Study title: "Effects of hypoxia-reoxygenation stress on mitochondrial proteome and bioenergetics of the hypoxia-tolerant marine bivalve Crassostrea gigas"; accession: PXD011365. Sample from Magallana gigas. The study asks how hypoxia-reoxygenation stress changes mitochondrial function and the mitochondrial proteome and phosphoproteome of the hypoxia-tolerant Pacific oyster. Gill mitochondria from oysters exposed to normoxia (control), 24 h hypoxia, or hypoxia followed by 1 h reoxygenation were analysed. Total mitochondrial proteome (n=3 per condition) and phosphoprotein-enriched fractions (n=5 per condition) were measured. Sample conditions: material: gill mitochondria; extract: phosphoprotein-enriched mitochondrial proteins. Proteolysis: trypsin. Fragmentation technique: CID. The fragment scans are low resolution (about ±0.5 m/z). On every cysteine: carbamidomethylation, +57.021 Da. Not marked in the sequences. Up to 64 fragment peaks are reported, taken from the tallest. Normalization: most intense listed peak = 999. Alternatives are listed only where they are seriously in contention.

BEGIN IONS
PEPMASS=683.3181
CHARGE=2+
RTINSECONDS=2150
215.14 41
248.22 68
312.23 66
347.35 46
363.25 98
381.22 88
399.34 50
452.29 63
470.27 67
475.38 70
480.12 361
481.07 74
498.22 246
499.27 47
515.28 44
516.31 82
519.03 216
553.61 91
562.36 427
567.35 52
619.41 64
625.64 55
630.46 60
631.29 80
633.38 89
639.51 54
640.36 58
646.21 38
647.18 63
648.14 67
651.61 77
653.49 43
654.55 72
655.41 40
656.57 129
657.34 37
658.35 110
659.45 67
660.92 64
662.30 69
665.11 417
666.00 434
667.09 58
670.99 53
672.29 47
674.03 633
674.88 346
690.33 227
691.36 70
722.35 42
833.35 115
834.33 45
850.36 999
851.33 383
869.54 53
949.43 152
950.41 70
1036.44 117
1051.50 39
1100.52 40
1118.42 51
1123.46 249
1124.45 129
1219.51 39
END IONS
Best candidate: EISSVCGNGDVTK
Est. probability: 0.99
Could also be: none
Modified residues: only the fixed ones | Monoisotopic mass: 1364.6242 Da | Bond coverage: 8 of 12 | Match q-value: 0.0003
Peak identities:
mz,ion
850.36,y8
674.03,precursor-18^2
562.36,y11^2
851.33,y8 M+1
1123.46,y11
498.22,b5-18
690.33,y7
519.03,y10^2
949.43,y9
1124.45,y11 M+1
1036.44,y10
833.35,y8-17
658.35,b6-18
633.38,y6
516.31,b5
691.36,y7 M+1
950.41,y9 M+1
475.38,y9^2
248.22,y2
312.23,b3-18
1118.42,b11
672.29,y7-18
347.35,y3
834.33,y8-17 M+1
215.14,a2
1100.52,b11-18